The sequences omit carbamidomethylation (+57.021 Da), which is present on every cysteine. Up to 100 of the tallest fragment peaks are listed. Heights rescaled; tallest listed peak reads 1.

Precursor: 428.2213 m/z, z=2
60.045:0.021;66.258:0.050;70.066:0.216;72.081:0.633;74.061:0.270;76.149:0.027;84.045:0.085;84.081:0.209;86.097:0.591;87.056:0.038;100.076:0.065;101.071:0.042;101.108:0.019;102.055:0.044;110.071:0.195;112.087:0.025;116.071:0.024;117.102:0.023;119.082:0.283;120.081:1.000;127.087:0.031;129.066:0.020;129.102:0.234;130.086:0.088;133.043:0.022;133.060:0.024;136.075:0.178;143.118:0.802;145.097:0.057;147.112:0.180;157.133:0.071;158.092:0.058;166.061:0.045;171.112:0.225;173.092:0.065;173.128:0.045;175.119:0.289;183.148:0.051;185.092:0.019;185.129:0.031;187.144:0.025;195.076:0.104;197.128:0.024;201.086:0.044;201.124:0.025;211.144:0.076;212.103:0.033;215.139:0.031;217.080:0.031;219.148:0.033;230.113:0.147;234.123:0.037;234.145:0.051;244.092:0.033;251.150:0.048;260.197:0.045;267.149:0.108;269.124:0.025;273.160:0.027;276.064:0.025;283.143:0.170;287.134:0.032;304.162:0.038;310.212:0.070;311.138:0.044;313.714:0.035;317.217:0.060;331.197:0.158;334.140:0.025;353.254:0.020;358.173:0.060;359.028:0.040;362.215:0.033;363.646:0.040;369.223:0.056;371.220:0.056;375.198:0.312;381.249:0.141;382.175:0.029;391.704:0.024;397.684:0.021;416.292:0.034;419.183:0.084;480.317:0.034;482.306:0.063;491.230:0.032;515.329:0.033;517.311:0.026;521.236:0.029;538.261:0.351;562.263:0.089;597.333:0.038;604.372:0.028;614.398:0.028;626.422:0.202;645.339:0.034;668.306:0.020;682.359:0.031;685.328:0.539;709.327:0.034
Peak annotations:
* 72.081 = imm(V)
* 84.045 = imm(E-H2O)
* 102.055 = imm(E)
* 112.087 = imm(R-NH3)
* 120.081 = imm(F)
* 136.075 = imm(Y)
* 143.118 = a_2
* 158.092 = y_1-NH3
* 171.112 = b_2
* 173.092 = int(AE-CO)
* 175.119 = y_1
* 201.086 = int(AE)
* 283.143 = int(FY-CO)
* 287.134 = y_2-NH3
* 304.162 = y_2
* 311.138 = int(FY)
* 358.173 = y_3-NH3
* 375.198 = y_3
* 382.175 = int(FYA)
* 521.236 = y_4-NH3
* 538.261 = y_4
* 668.306 = y_5-NH3
* 685.328 = y_5
What it could be: {"AVFYAER": "firm, 98%"}
Elemental formula: C40H58N10O11; Calculated mass: 854.4287 Da; Intensity explained: 48%; Precursor neutral mass: 854.428 Da

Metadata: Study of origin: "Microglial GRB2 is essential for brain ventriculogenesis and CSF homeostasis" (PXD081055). The sample originates from Mus musculus. Conditions of this sample: material: whole brain; genotype: wild type (Grb2 fl/fl control). Protease: trypsin. Fragmentation: HCD; instrument: Q Exactive Plus.